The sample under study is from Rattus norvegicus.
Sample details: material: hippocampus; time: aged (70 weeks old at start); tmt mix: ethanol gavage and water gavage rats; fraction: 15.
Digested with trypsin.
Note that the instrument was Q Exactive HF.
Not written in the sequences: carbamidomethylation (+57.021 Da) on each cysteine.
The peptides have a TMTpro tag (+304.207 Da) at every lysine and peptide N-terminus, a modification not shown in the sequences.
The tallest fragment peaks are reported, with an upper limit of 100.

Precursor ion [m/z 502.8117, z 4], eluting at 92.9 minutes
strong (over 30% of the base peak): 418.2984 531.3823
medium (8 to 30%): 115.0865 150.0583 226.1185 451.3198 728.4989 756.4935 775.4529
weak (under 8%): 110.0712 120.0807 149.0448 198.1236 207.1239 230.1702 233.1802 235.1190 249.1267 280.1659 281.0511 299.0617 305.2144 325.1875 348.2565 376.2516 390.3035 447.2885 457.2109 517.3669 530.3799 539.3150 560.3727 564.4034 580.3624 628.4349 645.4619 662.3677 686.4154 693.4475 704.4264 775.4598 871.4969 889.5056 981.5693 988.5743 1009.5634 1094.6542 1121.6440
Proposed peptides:
1. AALSGANVLTLIEK 90%
Modified residues: only the fixed ones; Elemental formula: C78[13C]14H160N18[15N]4O26; Calculated monoisotopic mass: 2007.2225 Da; Precursor mass error: -2.4 ppm; Matched intensity: 11%; Bond coverage: 10 of 13; Species: Rattus norvegicus; Measured neutral mass: 2007.218 Da; Residues the ladder does not order: S4-G5, L9-L11
Assigned peaks:
- tag ion, 305.2144
- a1, 348.2565
- b1, 376.2516
- b2, 447.2885
- y1, 451.3198
- b3, 560.3727
- y2, 580.3624
- b5-18, 686.4154
- y3, 693.4475
- b5, 704.4264
- b6, 775.4598
- b7-18, 871.4969
- b7, 889.5056
- b8, 988.5743